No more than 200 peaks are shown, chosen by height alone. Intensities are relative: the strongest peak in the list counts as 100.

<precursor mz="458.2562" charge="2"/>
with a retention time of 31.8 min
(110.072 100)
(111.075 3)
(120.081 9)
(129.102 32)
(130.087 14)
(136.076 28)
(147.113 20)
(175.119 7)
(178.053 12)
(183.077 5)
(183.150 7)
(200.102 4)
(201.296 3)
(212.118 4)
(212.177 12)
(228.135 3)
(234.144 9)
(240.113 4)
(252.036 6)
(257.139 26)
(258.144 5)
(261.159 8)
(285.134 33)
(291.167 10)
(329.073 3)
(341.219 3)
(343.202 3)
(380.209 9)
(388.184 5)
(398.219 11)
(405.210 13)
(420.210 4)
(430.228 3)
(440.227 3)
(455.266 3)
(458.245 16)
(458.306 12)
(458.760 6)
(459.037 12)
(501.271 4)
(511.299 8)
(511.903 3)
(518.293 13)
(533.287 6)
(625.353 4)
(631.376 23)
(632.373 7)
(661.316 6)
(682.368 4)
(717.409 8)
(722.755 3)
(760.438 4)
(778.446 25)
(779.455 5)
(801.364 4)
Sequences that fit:
1. HFILNGSK [0.99]
PTMs: none
Formula: C42H66N12O11
Monoisotopic mass: 914.4974 Da
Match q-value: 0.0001
Observed mass: 914.498 Da
Order not shown by the fragments: none
Matched peaks: [(147.113, "y1"), (234.144, "y2"), (291.167, "y3"), (405.210, "y4"), (518.293, "y5"), (631.376, "y6"), (778.446, "y7"), (285.134, "b2"), (398.219, "b3"), (511.299, "b4"), (682.368, "b6"), (129.102, "y1-H2O"), (130.087, "y1-NH3"), (388.184, "y4-NH3"), (501.271, "y5-NH3"), (760.438, "y7-H2O"), (380.209, "b3-H2O"), (257.139, "a2"), (228.135, "internal-LN"), (261.159, "internal-FI"), (341.219, "internal-ILN"), (110.072, "imm H"), (120.081, "imm F"), (111.075, "imm H 13C"), (258.144, "a2 13C"), (779.455, "y7 13C")]

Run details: Protein digestion was performed with trypsin. Spectra were acquired by HCD fragmentation; the instrument was Q Exactive.